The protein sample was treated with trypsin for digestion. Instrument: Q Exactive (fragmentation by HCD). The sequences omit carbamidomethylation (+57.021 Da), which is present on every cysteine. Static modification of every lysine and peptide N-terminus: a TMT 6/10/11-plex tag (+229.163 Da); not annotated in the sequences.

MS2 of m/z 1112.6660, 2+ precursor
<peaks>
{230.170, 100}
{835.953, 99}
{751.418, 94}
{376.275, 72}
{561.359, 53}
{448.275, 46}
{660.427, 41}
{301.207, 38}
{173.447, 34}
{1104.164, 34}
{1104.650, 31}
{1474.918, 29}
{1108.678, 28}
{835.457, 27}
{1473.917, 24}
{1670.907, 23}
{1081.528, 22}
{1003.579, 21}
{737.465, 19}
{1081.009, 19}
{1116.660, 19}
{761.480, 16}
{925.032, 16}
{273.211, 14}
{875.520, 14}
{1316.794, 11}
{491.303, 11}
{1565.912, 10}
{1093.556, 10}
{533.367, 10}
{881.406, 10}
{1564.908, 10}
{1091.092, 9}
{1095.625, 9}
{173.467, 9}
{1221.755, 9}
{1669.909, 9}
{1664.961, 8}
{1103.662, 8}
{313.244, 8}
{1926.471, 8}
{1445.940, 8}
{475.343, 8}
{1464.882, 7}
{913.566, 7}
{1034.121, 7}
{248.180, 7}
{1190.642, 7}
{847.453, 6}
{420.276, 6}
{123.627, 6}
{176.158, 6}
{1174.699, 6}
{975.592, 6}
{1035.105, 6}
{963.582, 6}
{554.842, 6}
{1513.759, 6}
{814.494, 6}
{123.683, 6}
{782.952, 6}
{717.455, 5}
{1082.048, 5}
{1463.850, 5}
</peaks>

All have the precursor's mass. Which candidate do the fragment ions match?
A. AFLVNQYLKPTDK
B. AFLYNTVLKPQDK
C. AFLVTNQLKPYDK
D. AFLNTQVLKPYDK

C fits best. Count the b and y ions that match: 9 for A, 6 for B, 19 for C and 13 for D.

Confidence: confident, 99%
Peaks accounted for: cleaved tag (230.170); a1 (273.211); b1 (301.207); y1 (376.275); a2 (420.276); b2 (448.275); y2 (491.303); a3 (533.367); b3 (561.359); b4 (660.427); b9^2 (737.465); y4 (751.418); b5 (761.480); y9^2 (782.952); b6 (875.520); b12^2 (925.032); b7 (1003.579); p-H2O^2 (1103.662); p-NH3^2 (1104.164); y5 (1108.678); b8 (1116.660); y6 (1221.755); y8 (1463.850); b9 (1473.917); b9 M+1 (1474.918); y9 (1564.908); y9 M+1 (1565.912)